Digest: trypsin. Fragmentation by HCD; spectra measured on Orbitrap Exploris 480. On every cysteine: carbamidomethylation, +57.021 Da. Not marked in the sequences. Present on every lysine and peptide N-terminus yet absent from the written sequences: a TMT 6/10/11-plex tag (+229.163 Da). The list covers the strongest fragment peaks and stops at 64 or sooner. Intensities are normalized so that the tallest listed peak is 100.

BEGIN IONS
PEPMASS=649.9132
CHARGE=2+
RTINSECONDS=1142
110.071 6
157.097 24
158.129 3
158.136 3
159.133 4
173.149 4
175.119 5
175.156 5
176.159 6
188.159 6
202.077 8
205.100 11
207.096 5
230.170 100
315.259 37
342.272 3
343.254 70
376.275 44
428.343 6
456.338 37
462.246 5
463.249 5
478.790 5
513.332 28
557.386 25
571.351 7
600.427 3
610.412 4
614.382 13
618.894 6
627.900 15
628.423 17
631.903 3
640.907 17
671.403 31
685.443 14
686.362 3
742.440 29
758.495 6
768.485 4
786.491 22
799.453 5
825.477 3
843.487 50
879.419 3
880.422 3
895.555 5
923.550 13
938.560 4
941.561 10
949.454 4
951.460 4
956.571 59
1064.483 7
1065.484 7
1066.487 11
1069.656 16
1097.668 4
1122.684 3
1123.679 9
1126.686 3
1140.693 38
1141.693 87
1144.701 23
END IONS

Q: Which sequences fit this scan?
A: IITAGTHK, 99%

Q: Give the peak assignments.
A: 376.275 is y1 | 513.332 is y2 | 614.382 is y3 | 671.403 is y4 | 742.440 is y5 | 843.487 is y6 | 956.571 is y7 | 478.790 is y7++ | 343.254 is b1 | 456.338 is b2 | 557.386 is b3 | 628.423 is b4 | 685.443 is b5 | 786.491 is b6 | 923.550 is b7 | 825.477 is y6-H2O | 938.560 is y7-H2O | 610.412 is b4-H2O | 768.485 is b6-H2O | 315.259 is a1 | 428.343 is a2 | 600.427 is a4 | 758.495 is a6 | 895.555 is a7 | 640.907 is precursor-H2O++ | 110.071 is imm(H) | 230.170 is tag ion